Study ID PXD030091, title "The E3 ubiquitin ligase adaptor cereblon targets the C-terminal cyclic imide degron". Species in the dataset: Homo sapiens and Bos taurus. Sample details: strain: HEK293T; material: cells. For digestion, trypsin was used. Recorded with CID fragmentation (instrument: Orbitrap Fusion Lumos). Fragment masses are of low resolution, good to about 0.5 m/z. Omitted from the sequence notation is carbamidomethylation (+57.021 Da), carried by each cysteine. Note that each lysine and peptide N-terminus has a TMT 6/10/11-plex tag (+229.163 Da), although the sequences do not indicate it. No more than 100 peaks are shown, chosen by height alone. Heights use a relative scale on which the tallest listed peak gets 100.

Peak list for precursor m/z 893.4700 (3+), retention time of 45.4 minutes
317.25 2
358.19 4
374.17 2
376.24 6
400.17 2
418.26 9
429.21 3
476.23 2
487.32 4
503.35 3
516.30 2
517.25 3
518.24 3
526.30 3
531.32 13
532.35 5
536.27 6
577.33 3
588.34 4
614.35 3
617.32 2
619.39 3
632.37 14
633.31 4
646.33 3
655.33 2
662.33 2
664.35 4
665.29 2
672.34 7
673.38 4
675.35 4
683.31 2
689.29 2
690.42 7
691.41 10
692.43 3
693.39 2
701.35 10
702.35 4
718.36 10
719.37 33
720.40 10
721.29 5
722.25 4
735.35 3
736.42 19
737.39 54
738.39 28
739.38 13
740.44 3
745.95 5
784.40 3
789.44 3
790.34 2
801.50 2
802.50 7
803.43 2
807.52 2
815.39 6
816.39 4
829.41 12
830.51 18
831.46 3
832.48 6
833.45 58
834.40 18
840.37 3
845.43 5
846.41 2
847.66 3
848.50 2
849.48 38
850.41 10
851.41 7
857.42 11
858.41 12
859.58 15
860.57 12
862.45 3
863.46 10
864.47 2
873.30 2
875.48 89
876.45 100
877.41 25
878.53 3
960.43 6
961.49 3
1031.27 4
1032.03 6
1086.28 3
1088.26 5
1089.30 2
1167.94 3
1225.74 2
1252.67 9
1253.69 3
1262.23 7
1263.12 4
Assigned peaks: 859.58 -> y7 | 632.37 -> y14+++ | 1252.67 -> b17++ | 960.43 -> y8 | 961.49 -> y8 13C | 784.40 -> b4 | 655.33 -> b3 | 617.32 -> y5
Peptide matches:
1. DYFEEYGKIDTIEIITDR [moderate]
Neutral mass: 2677.388 Da